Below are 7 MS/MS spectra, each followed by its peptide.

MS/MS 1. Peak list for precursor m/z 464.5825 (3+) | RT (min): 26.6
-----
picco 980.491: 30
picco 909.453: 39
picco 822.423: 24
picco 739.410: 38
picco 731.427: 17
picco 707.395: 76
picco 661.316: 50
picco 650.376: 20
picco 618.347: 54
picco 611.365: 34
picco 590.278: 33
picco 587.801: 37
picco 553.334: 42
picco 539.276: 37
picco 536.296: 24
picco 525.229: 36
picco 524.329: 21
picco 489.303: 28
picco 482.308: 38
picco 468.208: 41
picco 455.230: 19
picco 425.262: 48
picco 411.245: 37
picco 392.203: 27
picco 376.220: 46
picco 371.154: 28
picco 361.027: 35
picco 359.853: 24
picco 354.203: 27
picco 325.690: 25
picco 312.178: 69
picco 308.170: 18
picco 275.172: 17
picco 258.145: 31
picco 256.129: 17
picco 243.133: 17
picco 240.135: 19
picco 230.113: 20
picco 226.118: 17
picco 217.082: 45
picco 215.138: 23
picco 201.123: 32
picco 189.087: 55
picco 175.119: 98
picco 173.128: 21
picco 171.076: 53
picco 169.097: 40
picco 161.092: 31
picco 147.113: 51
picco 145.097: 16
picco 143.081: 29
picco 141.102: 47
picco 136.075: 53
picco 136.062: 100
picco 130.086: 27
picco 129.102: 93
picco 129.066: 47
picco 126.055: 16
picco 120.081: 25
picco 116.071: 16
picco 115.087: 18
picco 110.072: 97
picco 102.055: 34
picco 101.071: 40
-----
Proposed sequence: KESSSAAIEITQK [0.99]
Assignments: 129.102 is y1-H2O, 618.347 is y5, 147.113 is y1, 661.316 is b7, 376.220 is y3, 101.071 is Imm-Q, 102.055 is Imm-E, 590.278 is b6, 258.145 is b2, 489.303 is y4, 130.086 is y1-NH3, 240.135 is b2-H2O, 731.427 is y6, 275.172 is y2

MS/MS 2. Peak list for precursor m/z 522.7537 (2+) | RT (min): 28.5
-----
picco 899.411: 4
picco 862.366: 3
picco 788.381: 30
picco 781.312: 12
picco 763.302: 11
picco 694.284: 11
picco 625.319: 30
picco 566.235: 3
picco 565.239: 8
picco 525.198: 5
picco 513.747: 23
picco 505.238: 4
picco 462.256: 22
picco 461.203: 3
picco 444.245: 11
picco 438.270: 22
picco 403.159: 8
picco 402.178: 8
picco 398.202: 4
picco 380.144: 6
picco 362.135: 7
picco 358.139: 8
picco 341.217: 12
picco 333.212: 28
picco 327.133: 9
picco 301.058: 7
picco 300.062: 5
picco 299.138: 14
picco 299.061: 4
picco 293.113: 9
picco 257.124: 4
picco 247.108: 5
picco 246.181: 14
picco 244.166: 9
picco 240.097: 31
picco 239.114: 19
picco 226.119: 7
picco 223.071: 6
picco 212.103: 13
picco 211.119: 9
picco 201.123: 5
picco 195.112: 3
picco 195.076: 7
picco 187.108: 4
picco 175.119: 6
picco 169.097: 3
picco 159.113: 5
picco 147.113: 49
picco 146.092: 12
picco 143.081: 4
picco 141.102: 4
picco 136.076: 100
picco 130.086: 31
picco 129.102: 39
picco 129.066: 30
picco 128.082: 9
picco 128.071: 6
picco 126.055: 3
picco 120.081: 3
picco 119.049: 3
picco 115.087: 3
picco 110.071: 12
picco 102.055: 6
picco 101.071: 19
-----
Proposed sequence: QQYYESVK [0.99]
Assignments: 136.076 is Imm-Y, 147.113 is y1, 129.102 is y1-H2O, 240.097 is b2-NH3, 130.086 is y1-NH3, 625.319 is y5, 788.381 is y6, 333.212 is y3, 513.747 is precursor-H2O 2+, 462.256 is y4, 239.114 is b2-H2O, 101.071 is a1, 299.138 is internal YY-CO, 246.181 is y2, 781.312 is b6-H2O, 694.284 is b5-H2O, 444.245 is y4-H2O, 293.113 is internal YE, 327.133 is internal YY, 403.159 is b3-NH3, 565.239 is b4-H2O, 402.178 is b3-H2O, 362.135 is internal YES-H2O, 380.144 is internal YES, 102.055 is Imm-E, 159.113 is internal SV-CO, 899.411 is y7-NH3, 257.124 is b2, 187.108 is internal SV, 169.097 is internal SV-H2O

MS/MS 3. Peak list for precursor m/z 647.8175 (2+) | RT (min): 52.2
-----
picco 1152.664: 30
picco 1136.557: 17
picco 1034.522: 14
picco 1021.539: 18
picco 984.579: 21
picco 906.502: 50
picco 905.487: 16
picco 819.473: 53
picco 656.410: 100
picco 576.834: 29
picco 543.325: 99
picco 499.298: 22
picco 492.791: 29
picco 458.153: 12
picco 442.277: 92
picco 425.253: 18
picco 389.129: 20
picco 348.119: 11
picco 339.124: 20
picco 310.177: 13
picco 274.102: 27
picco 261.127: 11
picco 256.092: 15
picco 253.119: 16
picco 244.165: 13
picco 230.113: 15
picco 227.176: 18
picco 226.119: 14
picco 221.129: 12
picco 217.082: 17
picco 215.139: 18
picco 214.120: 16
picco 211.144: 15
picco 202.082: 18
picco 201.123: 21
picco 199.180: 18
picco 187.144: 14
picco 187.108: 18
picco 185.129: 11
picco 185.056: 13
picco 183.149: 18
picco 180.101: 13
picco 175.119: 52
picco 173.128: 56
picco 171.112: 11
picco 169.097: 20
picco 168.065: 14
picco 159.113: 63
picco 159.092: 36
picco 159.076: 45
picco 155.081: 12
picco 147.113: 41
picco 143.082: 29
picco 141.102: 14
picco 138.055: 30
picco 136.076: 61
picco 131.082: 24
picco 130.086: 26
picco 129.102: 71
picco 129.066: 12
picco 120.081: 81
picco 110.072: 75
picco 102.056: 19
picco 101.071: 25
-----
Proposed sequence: TGDDSYITPLGR [0.99]
Assignments: 656.410 is y6, 543.325 is y5, 442.277 is y4, 136.076 is Imm-Y, 819.473 is y7, 175.119 is y1, 906.502 is y8, 159.076 is b2, 274.102 is b3, 131.082 is a2, 389.129 is b4, 425.253 is y4-NH3, 1021.539 is y9, 1136.557 is y10, 256.092 is b3-H2O, 458.153 is b5-H2O

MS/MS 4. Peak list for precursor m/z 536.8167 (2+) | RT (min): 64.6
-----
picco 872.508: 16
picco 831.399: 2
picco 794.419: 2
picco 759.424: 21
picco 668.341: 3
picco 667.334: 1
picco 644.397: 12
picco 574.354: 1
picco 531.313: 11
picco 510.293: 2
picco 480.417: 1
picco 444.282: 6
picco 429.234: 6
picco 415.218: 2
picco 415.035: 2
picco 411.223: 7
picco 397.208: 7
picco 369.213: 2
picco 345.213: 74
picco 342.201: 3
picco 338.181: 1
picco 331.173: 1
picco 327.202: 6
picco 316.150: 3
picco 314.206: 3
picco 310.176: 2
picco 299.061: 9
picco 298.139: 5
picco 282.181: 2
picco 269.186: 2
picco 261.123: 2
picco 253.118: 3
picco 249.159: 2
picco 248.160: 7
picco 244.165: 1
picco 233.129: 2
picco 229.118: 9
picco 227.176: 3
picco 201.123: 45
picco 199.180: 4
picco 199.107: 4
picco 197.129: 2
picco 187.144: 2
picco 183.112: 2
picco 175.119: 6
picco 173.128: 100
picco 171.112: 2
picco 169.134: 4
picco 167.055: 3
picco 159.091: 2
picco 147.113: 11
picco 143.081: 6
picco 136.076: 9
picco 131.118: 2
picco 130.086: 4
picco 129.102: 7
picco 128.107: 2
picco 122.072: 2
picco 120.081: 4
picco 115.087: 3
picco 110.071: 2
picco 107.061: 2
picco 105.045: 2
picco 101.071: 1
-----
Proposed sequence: SLLDISVPTK [0.99]
Assignments: 173.128 is a2, 345.213 is y3, 201.123 is b2, 759.424 is y7, 872.508 is y8, 644.397 is y6, 531.313 is y5, 147.113 is y1, 229.118 is internal LD, 248.160 is y2, 129.102 is y1-H2O, 411.223 is b4-H2O, 327.202 is y3-H2O, 444.282 is y4, 429.234 is b4, 298.139 is internal DIS-H2O, 199.180 is internal LL-CO, 199.107 is internal PT, 130.086 is y1-NH3, 169.134 is internal VP-CO, 316.150 is internal DIS, 314.206 is b3, 342.201 is internal LLD, 227.176 is internal LL, 183.112 is b2-H2O, 171.112 is internal PT-CO, 197.129 is internal VP, 415.218 is internal DISV

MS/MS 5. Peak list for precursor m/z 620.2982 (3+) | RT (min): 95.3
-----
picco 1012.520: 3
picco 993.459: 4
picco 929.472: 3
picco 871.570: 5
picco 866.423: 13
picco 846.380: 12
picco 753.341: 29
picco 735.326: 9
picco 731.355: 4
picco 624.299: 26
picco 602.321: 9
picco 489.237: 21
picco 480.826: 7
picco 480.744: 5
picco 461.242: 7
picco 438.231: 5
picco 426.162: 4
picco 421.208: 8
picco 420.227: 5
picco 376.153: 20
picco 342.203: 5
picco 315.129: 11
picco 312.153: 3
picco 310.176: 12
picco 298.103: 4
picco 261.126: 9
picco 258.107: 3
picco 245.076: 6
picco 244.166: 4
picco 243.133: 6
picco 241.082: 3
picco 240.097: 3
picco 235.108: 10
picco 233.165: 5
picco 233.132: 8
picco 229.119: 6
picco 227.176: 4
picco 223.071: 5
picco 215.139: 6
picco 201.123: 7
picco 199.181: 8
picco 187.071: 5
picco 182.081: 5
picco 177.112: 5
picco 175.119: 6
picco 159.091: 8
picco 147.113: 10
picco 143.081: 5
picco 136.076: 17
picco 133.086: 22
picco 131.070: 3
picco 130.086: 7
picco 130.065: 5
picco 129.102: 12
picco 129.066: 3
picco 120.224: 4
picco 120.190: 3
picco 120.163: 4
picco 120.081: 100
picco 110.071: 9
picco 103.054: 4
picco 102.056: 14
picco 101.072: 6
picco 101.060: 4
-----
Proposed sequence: M[Oxidation]LDILEDFLEGEQYK [0.99]
Assignments: 120.081 is Imm-F, 753.341 is y6, 624.299 is y5, 489.237 is b4, 376.153 is b3, 136.076 is Imm-Y, 102.056 is Imm-E, 866.423 is y7, 310.176 is y2, 129.102 is y1-H2O, 315.129 is internal GEQ, 147.113 is y1, 735.326 is y6-H2O, 261.126 is b2, 602.321 is b5, 421.208 is y3-NH3, 199.181 is internal IL-CO, 233.132 is a2, 130.086 is y1-NH3, 201.123 is internal LD-CO, 461.242 is a4, 245.076 is internal ED, 243.133 is internal LE, 229.119 is internal LD, 101.072 is Imm-Q, 215.139 is internal LE-CO, 342.203 is internal LDI, 187.071 is internal EG, 438.231 is y3, 420.227 is y3-H2O, 227.176 is internal IL, 993.459 is b8, 258.107 is internal EQ, 240.097 is internal EQ-H2O, 312.153 is b3-CH4SO

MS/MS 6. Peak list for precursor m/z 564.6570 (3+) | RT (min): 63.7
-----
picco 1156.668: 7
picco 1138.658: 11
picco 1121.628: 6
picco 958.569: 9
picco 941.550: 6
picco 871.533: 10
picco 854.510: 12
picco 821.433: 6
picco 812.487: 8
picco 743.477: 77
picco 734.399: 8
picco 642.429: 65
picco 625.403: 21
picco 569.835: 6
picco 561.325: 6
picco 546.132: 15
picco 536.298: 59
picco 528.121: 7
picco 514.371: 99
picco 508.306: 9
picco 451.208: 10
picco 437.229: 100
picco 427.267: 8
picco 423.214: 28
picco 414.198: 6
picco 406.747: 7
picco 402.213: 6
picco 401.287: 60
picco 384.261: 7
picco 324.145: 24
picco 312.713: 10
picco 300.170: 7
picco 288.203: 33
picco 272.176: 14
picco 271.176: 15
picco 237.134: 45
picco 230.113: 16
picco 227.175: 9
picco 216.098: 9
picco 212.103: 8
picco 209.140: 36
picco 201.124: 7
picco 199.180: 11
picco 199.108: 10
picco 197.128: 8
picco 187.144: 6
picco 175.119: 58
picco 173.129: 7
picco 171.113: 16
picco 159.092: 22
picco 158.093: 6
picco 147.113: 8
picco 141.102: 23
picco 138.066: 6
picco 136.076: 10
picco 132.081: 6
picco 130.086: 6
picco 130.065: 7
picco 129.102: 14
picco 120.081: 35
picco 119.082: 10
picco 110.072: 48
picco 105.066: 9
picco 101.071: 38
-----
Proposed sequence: IWHVPTSQTQLLLR [0.99]
Assignments: 437.229 is b3, 514.371 is y4, 743.477 is y6, 642.429 is y5, 401.287 is y3, 536.298 is b4, 175.119 is y1, 110.072 is Imm-H, 237.134 is internal HV, 101.071 is Imm-Q, 209.140 is internal HV-CO, 288.203 is y2, 423.214 is internal WHV, 324.145 is internal WH, 159.092 is Imm-W, 625.403 is y5-NH3, 230.113 is internal QT, 171.113 is internal PT-CO, 271.176 is y2-NH3, 272.176 is a2, 854.510 is y7-NH3, 199.180 is internal LL-CO, 1138.658 is y10-H2O, 199.108 is internal PT, 871.533 is y7, 227.175 is internal LL, 508.306 is a4, 216.098 is internal SQ, 958.569 is y8, 734.399 is b6, 212.103 is internal QT-H2O, 197.128 is internal VP, 427.267 is y7-H2O 2+, 300.170 is b2, 1156.668 is y10, 384.261 is y3-NH3, 941.550 is y8-NH3, 158.093 is y1-NH3, 414.198 is internal PTSQ, 402.213 is b7-H2O 2+, 821.433 is b7, 569.835 is y10-H2O 2+

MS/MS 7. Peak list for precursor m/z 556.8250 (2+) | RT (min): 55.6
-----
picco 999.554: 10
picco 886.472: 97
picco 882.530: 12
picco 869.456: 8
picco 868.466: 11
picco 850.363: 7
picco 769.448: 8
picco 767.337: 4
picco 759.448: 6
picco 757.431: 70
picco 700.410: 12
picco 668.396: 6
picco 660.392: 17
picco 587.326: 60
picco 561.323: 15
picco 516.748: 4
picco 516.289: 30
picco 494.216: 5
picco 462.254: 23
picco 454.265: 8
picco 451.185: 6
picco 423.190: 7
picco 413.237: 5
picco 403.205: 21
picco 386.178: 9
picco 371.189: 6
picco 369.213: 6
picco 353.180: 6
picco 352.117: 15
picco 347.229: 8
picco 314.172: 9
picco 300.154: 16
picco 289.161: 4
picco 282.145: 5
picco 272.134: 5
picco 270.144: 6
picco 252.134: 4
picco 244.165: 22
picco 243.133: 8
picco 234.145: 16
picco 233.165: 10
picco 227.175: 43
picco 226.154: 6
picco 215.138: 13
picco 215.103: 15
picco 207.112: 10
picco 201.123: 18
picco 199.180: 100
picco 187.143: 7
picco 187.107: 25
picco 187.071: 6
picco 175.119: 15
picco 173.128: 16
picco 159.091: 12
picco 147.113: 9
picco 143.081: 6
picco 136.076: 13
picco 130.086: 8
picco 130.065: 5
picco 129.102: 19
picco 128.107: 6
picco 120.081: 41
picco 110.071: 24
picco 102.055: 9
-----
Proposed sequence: LLEGLAINNR [0.99]
Assignments: 199.180 is a2, 886.472 is y8, 757.431 is y7, 587.326 is y5, 227.175 is b2, 516.289 is y4, 403.205 is y3, 300.154 is internal LEG, 175.119 is y1, 215.138 is internal LE-CO, 700.410 is y6, 868.466 is y8-H2O, 999.554 is y9, 386.178 is y3-NH3, 102.055 is Imm-E, 243.133 is internal LE, 187.071 is internal EG, 371.189 is internal EGLA, 413.237 is b4, 282.145 is internal LEG-H2O, 272.134 is y2-NH3, 289.161 is y2

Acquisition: Source species: Drosophila melanogaster. Enzymatic digestion was performed using trypsin. Acquisition details: instrument Q Exactive, fragmentation HCD.